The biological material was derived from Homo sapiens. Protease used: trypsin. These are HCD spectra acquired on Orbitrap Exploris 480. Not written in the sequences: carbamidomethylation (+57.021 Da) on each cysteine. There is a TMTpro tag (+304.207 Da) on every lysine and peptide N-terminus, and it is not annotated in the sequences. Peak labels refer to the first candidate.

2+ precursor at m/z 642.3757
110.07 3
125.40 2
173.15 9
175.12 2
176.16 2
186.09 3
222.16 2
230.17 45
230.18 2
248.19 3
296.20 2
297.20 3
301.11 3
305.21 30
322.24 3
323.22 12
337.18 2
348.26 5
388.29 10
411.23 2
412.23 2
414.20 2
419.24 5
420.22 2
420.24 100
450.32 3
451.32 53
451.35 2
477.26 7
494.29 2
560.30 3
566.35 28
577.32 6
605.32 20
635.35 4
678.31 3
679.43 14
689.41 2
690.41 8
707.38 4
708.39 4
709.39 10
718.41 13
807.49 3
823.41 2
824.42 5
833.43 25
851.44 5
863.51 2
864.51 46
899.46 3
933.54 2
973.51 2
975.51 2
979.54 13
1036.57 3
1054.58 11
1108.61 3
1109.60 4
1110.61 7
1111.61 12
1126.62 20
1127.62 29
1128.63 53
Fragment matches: 451.32 is y1 | 566.35 is y2 | 679.43 is y3 | 807.49 is y5 | 864.51 is y6 | 420.24 is b1 | 477.26 is b2 | 605.32 is b4 | 718.41 is b5 | 833.43 is b6 | 577.32 is a4 | 690.41 is a5 | 186.09 is int GGA | 305.21 is cleaved tag
Assignment: DGGALDK
Assignment confidence: about even
Neutral mass: 1282.737 Da